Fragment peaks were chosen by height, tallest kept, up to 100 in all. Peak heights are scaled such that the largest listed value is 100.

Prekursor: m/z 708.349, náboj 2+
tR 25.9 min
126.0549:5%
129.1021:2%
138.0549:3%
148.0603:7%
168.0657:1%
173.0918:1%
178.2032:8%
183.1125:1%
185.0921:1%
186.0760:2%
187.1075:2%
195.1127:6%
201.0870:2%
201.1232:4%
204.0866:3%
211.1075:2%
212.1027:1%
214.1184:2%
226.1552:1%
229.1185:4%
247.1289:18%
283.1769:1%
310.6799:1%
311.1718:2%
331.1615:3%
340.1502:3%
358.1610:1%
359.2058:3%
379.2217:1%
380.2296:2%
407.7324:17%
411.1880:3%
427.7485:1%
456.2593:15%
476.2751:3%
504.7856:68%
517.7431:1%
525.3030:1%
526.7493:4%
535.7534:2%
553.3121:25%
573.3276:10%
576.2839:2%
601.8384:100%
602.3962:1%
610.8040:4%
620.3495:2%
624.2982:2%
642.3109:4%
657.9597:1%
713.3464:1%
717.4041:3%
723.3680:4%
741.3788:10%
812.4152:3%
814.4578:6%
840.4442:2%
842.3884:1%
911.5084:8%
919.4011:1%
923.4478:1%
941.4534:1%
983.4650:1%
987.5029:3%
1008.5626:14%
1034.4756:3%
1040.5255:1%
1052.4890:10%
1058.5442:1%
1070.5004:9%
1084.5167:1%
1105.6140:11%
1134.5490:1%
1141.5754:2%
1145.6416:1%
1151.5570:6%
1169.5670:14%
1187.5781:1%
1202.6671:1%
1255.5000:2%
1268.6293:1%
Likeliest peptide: EVESPKAEEAVVE 95%
Modified residues: none | Bond coverage: 6 of 12 | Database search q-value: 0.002 | Observed mass: 1414.683 Da | Residues the ladder does not order: E1-V2, S4-A7, E8-A10
Fragment assignments: 148.0603: y1, 201.1232: a2, 211.1075: b2-18, 229.1185: b2, 247.1289: y2, 340.1502: b3-18, 358.1610: b3, 526.7493: b10-18^2+, 535.7534: b10^2+, 576.2839: b11-18^2+, 723.3680: b7-18, 741.3788: b7, 1040.5255: y10-18, 1052.4890: b10-18, 1058.5442: y10, 1070.5004: b10, 1141.5754: a11, 1151.5570: b11-18, 1169.5670: b11, 1187.5781: y11, 1268.6293: b12

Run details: Sample origin: Physcomitrium patens. Conditions of this sample: material: gametophore; extract: endogenous peptides. Which protease was used? None; the peptides were measured undigested. Measured on Q Exactive HF (HCD).